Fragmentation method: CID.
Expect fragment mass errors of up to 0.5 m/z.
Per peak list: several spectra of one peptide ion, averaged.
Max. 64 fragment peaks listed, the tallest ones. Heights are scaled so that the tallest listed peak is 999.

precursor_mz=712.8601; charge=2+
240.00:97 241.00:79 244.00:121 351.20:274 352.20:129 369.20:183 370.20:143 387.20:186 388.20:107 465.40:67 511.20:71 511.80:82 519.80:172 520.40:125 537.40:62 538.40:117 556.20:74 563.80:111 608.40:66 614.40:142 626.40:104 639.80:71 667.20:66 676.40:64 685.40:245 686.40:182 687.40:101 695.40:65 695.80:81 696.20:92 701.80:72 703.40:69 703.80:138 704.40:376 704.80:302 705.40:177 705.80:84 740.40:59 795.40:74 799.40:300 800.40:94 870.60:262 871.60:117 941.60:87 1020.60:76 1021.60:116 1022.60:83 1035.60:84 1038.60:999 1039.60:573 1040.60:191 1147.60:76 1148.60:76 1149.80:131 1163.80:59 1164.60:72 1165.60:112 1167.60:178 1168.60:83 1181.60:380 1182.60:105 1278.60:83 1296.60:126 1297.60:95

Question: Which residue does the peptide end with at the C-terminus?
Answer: Lysine, written K.

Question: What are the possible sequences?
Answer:
  KEEPAANANANAPK (0.99)

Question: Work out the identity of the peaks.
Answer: 614.40: y6 | 685.40: y7 | 799.40: y8 | 870.60: y9 | 941.60: y10 | 1038.60: y11 | 519.80: y11++ | 1167.60: y12 | 1296.60: y13 | 387.20: b3 | 626.40: b6 | 740.40: b7 | 1181.60: b12 | 1278.60: b13 | 1020.60: y11-H2O | 369.20: b3-H2O | 537.40: b5-H2O | 538.40: b5-NH3 | 608.40: b6-H2O | 1164.60: b12-NH3 | 703.80: parent-H2O++ | 704.80: parent-NH3++ | 800.40: y8 isotope | 871.60: y9 isotope | 1039.60: y11 isotope | 1168.60: y12 isotope | 1182.60: b12 isotope | 1297.60: y13 isotope